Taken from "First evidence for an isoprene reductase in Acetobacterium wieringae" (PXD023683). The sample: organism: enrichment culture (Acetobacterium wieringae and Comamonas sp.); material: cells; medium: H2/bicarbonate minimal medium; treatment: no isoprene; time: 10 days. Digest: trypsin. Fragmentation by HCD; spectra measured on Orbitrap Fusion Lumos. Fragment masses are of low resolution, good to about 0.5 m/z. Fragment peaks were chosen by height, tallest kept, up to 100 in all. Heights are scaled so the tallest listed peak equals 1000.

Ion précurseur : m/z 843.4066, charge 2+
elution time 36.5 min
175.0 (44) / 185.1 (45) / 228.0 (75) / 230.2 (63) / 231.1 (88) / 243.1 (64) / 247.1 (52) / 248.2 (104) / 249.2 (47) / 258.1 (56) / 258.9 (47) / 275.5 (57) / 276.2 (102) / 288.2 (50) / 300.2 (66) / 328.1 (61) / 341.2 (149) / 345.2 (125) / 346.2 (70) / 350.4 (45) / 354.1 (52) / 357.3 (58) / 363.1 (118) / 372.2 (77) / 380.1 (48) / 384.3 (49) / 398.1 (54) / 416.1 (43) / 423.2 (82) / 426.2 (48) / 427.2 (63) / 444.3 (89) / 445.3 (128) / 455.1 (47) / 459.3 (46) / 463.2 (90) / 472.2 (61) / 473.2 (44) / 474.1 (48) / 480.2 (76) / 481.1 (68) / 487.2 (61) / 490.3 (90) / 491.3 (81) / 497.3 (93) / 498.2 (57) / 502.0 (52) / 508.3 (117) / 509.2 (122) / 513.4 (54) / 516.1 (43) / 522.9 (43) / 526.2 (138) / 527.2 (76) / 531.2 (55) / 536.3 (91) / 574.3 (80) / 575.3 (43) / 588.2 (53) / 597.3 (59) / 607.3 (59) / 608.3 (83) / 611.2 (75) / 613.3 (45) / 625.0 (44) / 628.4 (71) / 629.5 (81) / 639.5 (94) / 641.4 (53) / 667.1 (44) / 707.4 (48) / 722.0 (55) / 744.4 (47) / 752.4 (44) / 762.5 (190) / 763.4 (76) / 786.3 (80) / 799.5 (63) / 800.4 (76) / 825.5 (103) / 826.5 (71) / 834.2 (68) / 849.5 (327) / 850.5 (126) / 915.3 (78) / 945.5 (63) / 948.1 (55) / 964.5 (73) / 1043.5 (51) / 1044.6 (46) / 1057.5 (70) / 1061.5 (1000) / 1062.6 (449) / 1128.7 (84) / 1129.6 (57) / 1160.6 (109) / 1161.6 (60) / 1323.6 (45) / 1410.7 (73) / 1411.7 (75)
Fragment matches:
  423.2 y3+
  536.3 y4+
  762.5 y6+
  849.5 y7+
  964.5 y8+
  1061.5 y9+
  531.2 y9++
  1160.6 y10+
  1323.6 y11+
  363.1 b3+
  526.2 b4+
  744.4 y6-H2O+
  1043.5 y9-H2O+
  345.2 b3-H2O+
  508.3 b4-H2O+
  509.2 b4-NH3+
  607.3 b5-H2O+
  608.3 b5-NH3+
  248.2 a2+
  597.3 a5+
  276.2 b2+ or y2+
  763.4 y6+ M+1
  850.5 y7+ M+1
  1062.6 y9+ M+1
  1161.6 y10+ M+1
Leading candidate: QFSYVPDSPELFEK
Confidence: 99%
Mods: none
Molecular formula: C79H112N16O25
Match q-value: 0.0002
Residues the ladder does not order: Q1-S3, P9-E10, F12-K14